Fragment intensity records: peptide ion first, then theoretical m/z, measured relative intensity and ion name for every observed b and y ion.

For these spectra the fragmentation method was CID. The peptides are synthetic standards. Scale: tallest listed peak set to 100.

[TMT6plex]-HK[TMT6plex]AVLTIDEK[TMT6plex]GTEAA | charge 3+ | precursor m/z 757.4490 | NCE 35
362.747=10 "b2++"
367.229=5 "b1"
398.266=24 "b3++"
448.204=45 "y5"
504.342=37 "b5++"
554.866=32 "b6++"
581.811=2 "y9++"
611.408=27 "b7++"
668.921=100 "b8++"
688.877=5 "y11++"
724.487=6 "b2"
733.443=13 "b9++"
738.411=8 "y12++"
773.930=3 "y13++"
805.462=11 "y6"
894.593=5 "b4"
912.072=16 "b10++"
934.504=26 "y7"
940.582=3 "b11++"
952.559=10 "y14++"
991.106=3 "b12++"
1007.677=3 "b5"
1049.531=29 "y8"
1055.627=2 "b13++"
1108.724=2 "b6"
1162.615=8 "y9"
1263.663=10 "y10"
1336.835=2 "b8"
1376.747=8 "y11"
1475.815=2 "y12"

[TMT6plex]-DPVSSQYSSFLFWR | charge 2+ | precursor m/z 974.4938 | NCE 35
345.197=100 "b1"
361.198=6 "y2"
442.250=7 "b2"
508.267=12 "y3"
541.318=25 "b3"
621.351=10 "y4"
628.350=13 "b4"
704.338=4 "y11++"
715.382=9 "b5"
768.419=10 "y5"
802.399=13 "y13++"
843.441=26 "b6"
855.451=15 "y6"
942.483=50 "y7"

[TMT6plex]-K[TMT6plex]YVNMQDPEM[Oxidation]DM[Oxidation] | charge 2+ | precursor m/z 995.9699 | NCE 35
428.116=3 "y3"
587.428=6 "b1"
611.855=4 "b6++"
654.211=36 "y5"
669.368=83 "b7++"
717.894=1 "b8++"
750.491=5 "b2"
769.238=5 "y6"
782.416=16 "b9++"
849.560=15 "b3"
855.933=6 "b10++"
897.296=1 "y7"
913.447=31 "b11++"
963.603=89 "b4"
1028.337=1 "y8"
1094.643=7 "b5"
1142.380=2 "y9"
1222.702=17 "b6"
1337.729=100 "b7"
1563.824=3 "b9"

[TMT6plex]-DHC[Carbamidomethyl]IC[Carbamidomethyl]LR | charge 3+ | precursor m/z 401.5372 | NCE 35
175.119=8 "y1"
241.632=27 "b2++"
281.163=4 "y4++"
288.203=9 "y2"
321.647=63 "b3++"
345.197=19 "b1"
361.178=86 "y5++"
378.189=17 "b4++"
429.707=16 "y6++"
448.234=100 "y3"
458.204=8 "b5++"
482.256=90 "b2"
514.746=4 "b6++"
561.318=60 "y4"
642.287=7 "b3"
721.348=20 "y5"

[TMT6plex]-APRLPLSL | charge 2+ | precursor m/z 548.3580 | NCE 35
219.134=17 "y2"
301.207=49 "b1"
332.218=1 "y3"
334.226=13 "b4++"
382.753=10 "b5++"
398.260=2 "b2"
429.271=24 "y4"
439.295=37 "b6++"
482.811=83 "b7++"
542.355=8 "y5"
554.361=10 "b3"
667.445=13 "b4"
698.456=1 "y6"
795.509=100 "y7"
877.582=17 "b6"
964.614=2 "b7"

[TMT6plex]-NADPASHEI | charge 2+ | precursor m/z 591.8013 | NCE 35
243.121=2 "y4++"
398.203=7 "y3"
461.733=21 "b7++"
485.235=4 "y4"
526.254=98 "b8++"
530.277=100 "b3"
556.273=1 "y5"
653.325=64 "y6"
698.367=9 "b5"
768.352=3 "y7"
785.399=17 "b6"
922.458=4 "b7"

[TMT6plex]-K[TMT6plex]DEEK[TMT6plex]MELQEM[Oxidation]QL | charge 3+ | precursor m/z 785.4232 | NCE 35
351.731=32 "b2++"
416.252=5 "b3++"
480.774=11 "b4++"
659.403=21 "b5++"
702.455=5 "b2"
724.923=16 "b6++"
777.381=5 "y6"
789.444=26 "b7++"
845.986=58 "b8++"
910.016=95 "b9++"
960.540=11 "b4"
974.537=100 "b10++"
1048.055=63 "b11++"
1112.084=11 "b12++"

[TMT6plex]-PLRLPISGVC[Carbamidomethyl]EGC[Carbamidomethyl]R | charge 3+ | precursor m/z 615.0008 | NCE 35
175.119=4 "y1"
261.110=3 "y4++"
298.708=25 "b3++"
327.223=1 "b1"
335.150=1 "y2"
341.126=10 "y5++"
355.250=7 "b4++"
390.660=2 "y6++"
392.171=54 "y3"
403.776=11 "b5++"
419.171=2 "y7++"
440.307=19 "b2"
460.318=12 "b6++"
462.687=3 "y8++"
503.834=18 "b7++"
519.229=3 "y9++"
521.214=18 "y4"
532.345=34 "b8++"
567.755=22 "y10++"
581.879=40 "b9++"
596.408=23 "b3"
624.297=4 "y11++"
661.894=26 "b10++"
681.244=53 "y5"
702.348=5 "y12++"
709.492=9 "b4"
726.416=100 "b11++"
754.926=56 "b12++"
758.890=13 "y13++"
780.313=12 "y6"
806.545=13 "b5"
834.942=45 "b13++"
837.334=30 "y7"
919.629=5 "b6"
924.366=57 "y8"
1006.661=2 "b7"
1037.450=8 "y9"
1063.682=6 "b8"
1134.503=18 "y10"
1162.751=6 "b9"
1247.587=5 "y11"

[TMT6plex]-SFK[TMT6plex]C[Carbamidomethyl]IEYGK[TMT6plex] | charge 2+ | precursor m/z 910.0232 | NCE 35
317.202=6 "b1"
376.276=29 "y1"
433.297=32 "y2"
464.271=4 "b2"
547.825=3 "b5++"
596.361=95 "y3"
612.347=13 "b6++"
678.391=39 "y7++"
693.878=11 "b7++"
722.389=5 "b8++"
725.403=27 "y4"
751.926=51 "y8++"
821.529=24 "b3"
838.487=33 "y5"
981.559=15 "b4"
998.518=31 "y6"
1094.643=17 "b5"
1223.686=100 "b6"
1355.776=15 "y7"
1386.749=29 "b7"
1443.771=11 "b8"
1502.844=10 "y8"

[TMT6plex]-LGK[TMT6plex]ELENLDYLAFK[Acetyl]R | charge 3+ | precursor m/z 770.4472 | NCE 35
343.254=3 "b1"
345.224=1 "y2"
379.270=2 "b3++"
443.792=12 "b4++"
492.293=3 "y3"
500.334=8 "b5++"
563.330=9 "y4"
564.855=19 "b6++"
621.877=31 "b7++"
676.414=8 "y5"
678.419=9 "b8++"
735.932=100 "b9++"
817.464=30 "b10++"
839.477=41 "y6"
874.006=21 "b11++"
886.576=1 "b4"
909.524=25 "b12++"
954.504=14 "y7"
955.533=10 "y13++"
983.059=6 "b13++"
984.044=10 "y14++"
999.660=2 "b5"
1067.588=15 "y8"
1128.703=3 "b6"
1181.631=8 "y9"
1242.746=1 "b7"
1310.674=3 "y10"
1423.758=2 "y11"

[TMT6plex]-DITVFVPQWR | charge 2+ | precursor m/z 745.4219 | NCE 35
345.197=63 "b1"
361.198=4 "y2"
458.281=29 "b2"
489.257=6 "y3"
516.785=1 "y8++"
559.329=37 "b3"
586.310=70 "y4"
658.397=48 "b4"
685.378=25 "y5"
805.466=80 "b5"
832.446=60 "y6"
904.534=100 "b6"
931.515=32 "y7"
1001.587=4 "b7"
1032.562=63 "y8"
1129.646=10 "b8"
1145.647=38 "y9"
1315.725=5 "b9"